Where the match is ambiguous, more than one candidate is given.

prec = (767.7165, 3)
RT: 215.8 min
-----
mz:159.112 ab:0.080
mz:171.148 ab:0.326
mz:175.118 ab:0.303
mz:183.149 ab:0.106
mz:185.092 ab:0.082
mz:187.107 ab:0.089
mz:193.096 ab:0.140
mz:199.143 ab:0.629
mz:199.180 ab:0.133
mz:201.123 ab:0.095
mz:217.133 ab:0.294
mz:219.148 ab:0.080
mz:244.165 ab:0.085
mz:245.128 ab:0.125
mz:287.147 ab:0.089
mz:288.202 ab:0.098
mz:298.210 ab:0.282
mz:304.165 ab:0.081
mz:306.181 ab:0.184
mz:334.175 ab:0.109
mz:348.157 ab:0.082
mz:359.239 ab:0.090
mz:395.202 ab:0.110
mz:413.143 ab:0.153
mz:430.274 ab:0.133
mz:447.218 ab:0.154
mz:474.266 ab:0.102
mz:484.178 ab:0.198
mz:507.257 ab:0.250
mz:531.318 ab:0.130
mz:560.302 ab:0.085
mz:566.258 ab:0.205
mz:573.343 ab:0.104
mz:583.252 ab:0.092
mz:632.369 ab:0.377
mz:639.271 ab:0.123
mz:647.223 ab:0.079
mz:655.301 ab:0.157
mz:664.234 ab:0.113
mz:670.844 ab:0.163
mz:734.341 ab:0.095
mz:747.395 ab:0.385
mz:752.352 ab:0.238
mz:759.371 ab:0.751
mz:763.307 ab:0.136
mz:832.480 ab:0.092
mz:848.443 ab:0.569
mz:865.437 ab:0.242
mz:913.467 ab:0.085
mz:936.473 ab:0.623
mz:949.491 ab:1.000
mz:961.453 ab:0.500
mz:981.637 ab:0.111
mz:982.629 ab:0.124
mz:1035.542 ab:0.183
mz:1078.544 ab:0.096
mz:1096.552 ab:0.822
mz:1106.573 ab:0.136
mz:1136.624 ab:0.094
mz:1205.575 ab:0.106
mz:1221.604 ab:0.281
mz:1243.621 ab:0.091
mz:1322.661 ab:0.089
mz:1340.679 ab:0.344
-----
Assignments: [(175.118, "y1+ +R"), (288.202, "y2+ +L"), (359.239, "y3+ +A"), (430.274, "y4+ +A"), (531.318, "y5+ +T"), (632.369, "y6+ +T"), (747.395, "y7+ +D"), (848.443, "y8+ +T"), (949.491, "y9+ +T"), (1096.552, "y10+ +F"), (1243.621, "y11+ +F"), (1340.679, "y12+ +P"), (670.844, "y12++"), (199.143, "b2+ +VV"), (298.210, "b3+ +V"), (573.343, "b6+ +FGA"), (961.453, "b10+"), (1205.575, "b12+ +PF"), (1078.544, "y10-H2O+"), (1322.661, "y12-H2O+"), (171.148, "a2+"), (217.133, "PF-CO internal"), (245.128, "PF internal"), (304.165, "VFG internal")]
Peptide: VVVFGAGC(cam)GNPFFTTDTTAALR [99%]
PTMs: carbamidomethylation on C8
Chemical formula: C103H157N27O31S
Precursor mass error: +0.7 ppm
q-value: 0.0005
Order not fixed by the main ion series: F4-A6, G7-N10

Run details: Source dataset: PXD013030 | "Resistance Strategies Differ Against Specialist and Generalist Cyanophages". The sample: organism: Synechococcus; treatment: cyanophage infection. Protease for the digest: trypsin. Mass spectrometer Q Exactive, fragmentation HCD.